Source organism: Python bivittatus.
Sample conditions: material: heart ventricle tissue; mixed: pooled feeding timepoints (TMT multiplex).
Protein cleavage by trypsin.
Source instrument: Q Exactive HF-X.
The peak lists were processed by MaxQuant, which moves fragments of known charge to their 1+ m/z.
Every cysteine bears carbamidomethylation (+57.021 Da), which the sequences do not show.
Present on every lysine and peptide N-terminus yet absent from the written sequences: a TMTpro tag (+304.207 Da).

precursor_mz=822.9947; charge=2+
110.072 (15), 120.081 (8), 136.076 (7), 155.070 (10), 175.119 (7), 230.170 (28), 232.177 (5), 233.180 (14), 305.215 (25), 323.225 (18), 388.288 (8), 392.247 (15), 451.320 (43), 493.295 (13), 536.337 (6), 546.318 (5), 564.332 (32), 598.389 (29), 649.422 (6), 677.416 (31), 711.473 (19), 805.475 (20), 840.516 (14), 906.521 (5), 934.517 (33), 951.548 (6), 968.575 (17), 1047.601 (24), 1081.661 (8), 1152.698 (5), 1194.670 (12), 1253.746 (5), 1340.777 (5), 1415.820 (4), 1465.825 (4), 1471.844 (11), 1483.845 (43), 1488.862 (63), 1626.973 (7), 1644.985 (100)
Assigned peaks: {"451.32": "y1 +K", "840.52": "y4 +P[+15.9949]YI", "968.58": "y5 +Q", "1081.66": "y6 +L", "1152.70": "y7 +A", "1253.75": "y8 +T", "392.25": "b1 +S", "493.30": "b2 +T", "564.33": "b3 +A", "677.42": "b4 +L", "805.48": "b5 +Q", "1194.67": "b8 +P[+15.9949]YI", "951.55": "y5-NH3", "546.32": "b3-H2O", "536.34": "a3", "649.42": "a4", "1644.99": "precursor", "136.08": "immonium Y", "305.22": "cleaved tag"}
Proposed peptides:
1) STALQP[+15.9949]YIK: 70%